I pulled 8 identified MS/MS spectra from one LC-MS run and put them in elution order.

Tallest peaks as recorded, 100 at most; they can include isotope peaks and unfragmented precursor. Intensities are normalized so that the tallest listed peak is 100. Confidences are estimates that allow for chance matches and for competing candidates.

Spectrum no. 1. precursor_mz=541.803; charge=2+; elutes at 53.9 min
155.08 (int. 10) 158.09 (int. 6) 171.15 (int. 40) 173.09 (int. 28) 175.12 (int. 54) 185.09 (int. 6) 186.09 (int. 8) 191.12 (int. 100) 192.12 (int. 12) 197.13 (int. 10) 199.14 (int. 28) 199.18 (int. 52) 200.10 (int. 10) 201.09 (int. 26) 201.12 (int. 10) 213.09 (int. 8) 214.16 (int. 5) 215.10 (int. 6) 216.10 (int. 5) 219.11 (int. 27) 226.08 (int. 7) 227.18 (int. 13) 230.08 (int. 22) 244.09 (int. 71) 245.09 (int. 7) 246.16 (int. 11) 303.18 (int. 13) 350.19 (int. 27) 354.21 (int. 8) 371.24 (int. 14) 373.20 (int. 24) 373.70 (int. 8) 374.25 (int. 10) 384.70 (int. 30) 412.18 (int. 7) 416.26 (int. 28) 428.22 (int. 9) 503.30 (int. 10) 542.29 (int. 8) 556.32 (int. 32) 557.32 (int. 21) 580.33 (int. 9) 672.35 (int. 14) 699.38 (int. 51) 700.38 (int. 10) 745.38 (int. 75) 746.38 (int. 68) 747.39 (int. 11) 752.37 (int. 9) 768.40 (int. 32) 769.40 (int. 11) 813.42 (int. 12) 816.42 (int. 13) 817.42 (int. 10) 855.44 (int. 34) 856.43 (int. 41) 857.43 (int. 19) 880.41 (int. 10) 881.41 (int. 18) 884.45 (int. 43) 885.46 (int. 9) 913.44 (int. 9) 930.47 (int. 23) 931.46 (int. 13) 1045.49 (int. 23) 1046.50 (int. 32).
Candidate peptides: {"VVANPADIQR": "99%"}
Fragment assignments:
y1-NH3	158.09
a2	171.15
y1	175.12
b2	199.14
y2	303.18
y6²⁺	350.19
y3	416.26
y6	699.38
y6 M+1	700.38
y7	813.42
y8	884.45
y8 M+1	885.46

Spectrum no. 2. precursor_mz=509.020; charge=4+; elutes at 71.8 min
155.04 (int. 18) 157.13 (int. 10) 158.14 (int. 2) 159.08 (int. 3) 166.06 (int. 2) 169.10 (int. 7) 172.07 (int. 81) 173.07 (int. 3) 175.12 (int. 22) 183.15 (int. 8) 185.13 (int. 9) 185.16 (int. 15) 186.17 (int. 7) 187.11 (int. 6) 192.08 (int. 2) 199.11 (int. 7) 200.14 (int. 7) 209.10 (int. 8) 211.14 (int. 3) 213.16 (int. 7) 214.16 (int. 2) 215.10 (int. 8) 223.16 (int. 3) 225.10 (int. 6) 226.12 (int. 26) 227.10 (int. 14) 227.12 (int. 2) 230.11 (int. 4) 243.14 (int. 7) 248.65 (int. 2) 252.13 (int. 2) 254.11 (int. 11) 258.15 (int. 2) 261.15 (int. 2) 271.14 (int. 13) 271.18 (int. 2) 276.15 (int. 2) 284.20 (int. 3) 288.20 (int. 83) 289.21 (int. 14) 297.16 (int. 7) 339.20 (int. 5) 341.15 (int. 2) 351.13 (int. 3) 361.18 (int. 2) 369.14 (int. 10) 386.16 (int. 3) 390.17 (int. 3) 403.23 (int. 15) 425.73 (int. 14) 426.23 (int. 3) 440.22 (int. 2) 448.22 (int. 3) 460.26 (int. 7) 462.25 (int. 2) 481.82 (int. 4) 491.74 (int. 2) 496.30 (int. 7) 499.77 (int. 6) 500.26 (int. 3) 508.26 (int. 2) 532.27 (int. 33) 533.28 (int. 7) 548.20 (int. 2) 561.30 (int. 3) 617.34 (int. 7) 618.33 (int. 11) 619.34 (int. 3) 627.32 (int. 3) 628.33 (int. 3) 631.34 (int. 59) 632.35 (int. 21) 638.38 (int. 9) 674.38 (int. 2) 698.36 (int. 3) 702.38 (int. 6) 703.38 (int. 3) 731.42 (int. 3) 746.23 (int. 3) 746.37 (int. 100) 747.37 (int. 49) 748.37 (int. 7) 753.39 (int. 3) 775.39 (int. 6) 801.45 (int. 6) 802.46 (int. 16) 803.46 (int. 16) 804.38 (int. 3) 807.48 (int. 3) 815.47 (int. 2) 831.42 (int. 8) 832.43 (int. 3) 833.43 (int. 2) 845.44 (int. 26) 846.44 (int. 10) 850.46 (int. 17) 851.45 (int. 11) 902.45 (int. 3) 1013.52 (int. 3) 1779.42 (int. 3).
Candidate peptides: {"AKPIQQQPEYPDAAHLAR": "90%"}
Fragment assignments:
y1	175.12
b2	200.14
y4²⁺	248.65
b5-NH3²⁺	261.15
y8²⁺	425.73
y8²⁺ M+1	426.23
y4	496.30
y6	638.38
y7	753.39
y8	850.46
y9	1013.52
Looks chimeric with: GNVDVEDLR (2+), giving b2 172.07, b3 271.14, y2 288.20, y3 403.23, y4 532.27, y5 631.34, y6 746.37, y7 845.44

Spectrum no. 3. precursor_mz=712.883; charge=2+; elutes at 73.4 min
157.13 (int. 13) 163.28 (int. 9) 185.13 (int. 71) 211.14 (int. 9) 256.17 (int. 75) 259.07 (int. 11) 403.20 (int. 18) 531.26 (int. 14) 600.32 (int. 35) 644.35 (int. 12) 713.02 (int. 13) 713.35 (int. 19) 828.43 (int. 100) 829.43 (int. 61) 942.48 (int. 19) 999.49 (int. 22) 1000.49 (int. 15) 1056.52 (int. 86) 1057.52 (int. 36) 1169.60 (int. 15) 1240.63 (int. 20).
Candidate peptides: {"IAALGGNPSLQGGNR": "99%"}
Fragment assignments:
a2	157.13
b2	185.13
b3	256.17
y4	403.20
y5	531.26
y6	644.35
y8	828.43
y9	942.48
y10	999.49
y10 M+1	1000.49
y11	1056.52
y11 M+1	1057.52
y12	1169.60
y13	1240.63

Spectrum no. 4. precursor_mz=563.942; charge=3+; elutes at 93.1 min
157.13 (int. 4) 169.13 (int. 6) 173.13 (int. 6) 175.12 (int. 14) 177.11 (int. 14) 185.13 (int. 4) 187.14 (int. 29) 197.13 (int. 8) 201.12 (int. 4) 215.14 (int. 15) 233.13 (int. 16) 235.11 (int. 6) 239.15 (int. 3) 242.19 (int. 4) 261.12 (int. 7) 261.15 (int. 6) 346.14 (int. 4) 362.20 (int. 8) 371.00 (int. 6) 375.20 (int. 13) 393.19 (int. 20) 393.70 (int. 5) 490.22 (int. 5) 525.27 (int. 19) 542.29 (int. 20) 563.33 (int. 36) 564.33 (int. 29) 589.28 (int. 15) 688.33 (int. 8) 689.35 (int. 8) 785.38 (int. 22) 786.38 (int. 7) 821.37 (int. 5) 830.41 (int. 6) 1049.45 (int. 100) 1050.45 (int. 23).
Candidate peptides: {"KQAVDFTDPYYTNK": "90%"}
Fragment assignments:
b2-H2O	239.15
y2	261.15
y3	362.20
y6²⁺	393.19
y6²⁺ M+1	393.70
y4	525.27
b5	542.29
y5	688.33
y6	785.38
y6 M+1	786.38

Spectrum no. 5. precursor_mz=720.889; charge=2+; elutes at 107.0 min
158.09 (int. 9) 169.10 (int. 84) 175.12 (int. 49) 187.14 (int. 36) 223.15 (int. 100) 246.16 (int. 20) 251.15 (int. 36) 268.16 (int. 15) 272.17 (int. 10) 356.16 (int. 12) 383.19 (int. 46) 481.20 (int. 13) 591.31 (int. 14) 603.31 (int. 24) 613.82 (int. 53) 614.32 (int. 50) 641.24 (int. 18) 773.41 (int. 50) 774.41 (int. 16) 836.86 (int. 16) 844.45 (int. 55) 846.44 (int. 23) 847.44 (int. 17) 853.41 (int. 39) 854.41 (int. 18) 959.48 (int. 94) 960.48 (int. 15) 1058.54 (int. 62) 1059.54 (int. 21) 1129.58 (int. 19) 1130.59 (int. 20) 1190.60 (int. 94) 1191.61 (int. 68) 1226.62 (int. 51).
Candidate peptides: {"LTPAVDAGLVEEAR": "99%"}
Fragment assignments:
y1-NH3	158.09
internal PA	169.10
y1	175.12
a2	187.14
y2	246.16
internal PAV	268.16
internal PAVD	383.19
y5	603.31
y12²⁺	613.82
y12²⁺ M+1	614.32
y7	773.41
y7 M+1	774.41
y8	844.45
y9	959.48
y10	1058.54
y10 M+1	1059.54
y11	1129.58
y11 M+1	1130.59
y12	1226.62

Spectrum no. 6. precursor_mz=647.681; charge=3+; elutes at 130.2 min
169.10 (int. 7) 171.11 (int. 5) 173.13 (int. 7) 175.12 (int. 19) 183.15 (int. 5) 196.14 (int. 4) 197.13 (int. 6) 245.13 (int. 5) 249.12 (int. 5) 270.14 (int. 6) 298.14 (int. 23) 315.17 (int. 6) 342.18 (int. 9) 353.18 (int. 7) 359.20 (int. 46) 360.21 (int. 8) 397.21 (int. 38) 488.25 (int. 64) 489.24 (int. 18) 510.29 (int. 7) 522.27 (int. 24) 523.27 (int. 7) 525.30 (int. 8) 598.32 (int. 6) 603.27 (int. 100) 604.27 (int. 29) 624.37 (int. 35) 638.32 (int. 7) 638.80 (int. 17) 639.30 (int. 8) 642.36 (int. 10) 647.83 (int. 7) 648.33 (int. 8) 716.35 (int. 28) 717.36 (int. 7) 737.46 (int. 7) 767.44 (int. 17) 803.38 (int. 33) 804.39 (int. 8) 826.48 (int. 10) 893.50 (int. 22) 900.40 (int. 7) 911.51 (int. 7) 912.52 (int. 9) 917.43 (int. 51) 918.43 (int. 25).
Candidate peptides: {"KVPAEVLSSLNSIDEPSR": "99%"}
Fragment assignments:
internal PA	169.10
y1	175.12
internal VP	197.13
y2-NH3	245.13
internal PAE	298.14
internal SLN	315.17
y3-NH3	342.18
y3	359.20
y3 M+1	360.21
internal VPAE	397.21
y4	488.25
internal PAEVL	510.29
b5	525.30
y5	603.27
y5 M+1	604.27
b6	624.37
y6	716.35
y6 M+1	717.36
b7	737.46
y7	803.38
y7 M+1	804.39
b9-H2O	893.50
y8-NH3	900.40
b9	911.51
y8	917.43
y8 M+1	918.43

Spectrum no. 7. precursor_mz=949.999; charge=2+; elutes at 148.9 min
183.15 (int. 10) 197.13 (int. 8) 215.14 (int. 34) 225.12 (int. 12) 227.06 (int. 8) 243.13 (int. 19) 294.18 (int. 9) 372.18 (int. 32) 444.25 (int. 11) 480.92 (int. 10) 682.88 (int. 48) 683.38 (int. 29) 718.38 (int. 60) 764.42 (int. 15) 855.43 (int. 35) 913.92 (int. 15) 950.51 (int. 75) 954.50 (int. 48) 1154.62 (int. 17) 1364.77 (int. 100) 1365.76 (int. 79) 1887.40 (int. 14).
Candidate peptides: {"ELEYPLTVVHGLANSTR": "90%"}
Fragment assignments:
a2	215.14
b2-H2O	225.12
b2	243.13
b3	372.18
y13²⁺	682.88
y13²⁺ M+1	683.38
y7	718.38
y14²⁺	764.42
y8	855.43
y9	954.50
y11	1154.62
y13	1364.77
y13 M+1	1365.76

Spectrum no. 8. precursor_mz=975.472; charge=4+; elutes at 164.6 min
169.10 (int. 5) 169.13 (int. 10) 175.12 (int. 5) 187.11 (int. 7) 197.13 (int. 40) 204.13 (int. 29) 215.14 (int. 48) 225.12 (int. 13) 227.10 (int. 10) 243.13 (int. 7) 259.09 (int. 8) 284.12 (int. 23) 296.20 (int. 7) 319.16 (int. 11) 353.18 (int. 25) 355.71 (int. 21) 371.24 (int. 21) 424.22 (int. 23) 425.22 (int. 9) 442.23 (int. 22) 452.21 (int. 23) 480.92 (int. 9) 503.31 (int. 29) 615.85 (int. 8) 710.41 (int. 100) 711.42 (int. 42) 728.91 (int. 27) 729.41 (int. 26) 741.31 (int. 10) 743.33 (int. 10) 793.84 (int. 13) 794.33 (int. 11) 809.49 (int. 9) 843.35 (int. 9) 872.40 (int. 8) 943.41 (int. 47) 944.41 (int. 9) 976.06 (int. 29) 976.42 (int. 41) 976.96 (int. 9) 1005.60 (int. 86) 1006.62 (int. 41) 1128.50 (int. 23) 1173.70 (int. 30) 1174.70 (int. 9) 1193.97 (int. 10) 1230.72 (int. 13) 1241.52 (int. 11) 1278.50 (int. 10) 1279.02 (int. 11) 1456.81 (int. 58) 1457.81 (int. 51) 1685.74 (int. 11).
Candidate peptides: {"MQFQHAEAPSMEQAVAGEEEELPEGPAPVVPLEPVR": "90%"}
Fragment assignments:
internal AP	169.10
internal PV-CO	169.13
y1	175.12
internal PV	197.13
internal EL-CO	215.14
internal EL-H2O	225.12
internal PE	227.10
internal EL	243.13
internal EE	259.09
internal PEG	284.12
internal PVV	296.20
y6²⁺	355.71
y3	371.24
internal PEGPA	452.21
y9²⁺	503.31
y6	710.41
y6 M+1	711.42
y14²⁺	728.91
y14²⁺ M+1	729.41
b6	743.33
b14²⁺	793.84
y7	809.49
b8	943.41
b8 M+1	944.41
y9	1005.60
y11	1173.70
y11 M+1	1174.70
y12	1230.72
y14	1456.81
y14 M+1	1457.81
b15	1685.74

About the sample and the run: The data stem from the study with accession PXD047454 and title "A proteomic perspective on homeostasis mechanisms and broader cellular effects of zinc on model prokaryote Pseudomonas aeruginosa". Species of origin: Pseudomonas aeruginosa PAO1. Sample conditions: material: cells; medium: M9 minimal medium; time: 16 h (mid-log phase). Protease used: trypsin. The experiment used Q Exactive as its mass spectrometer.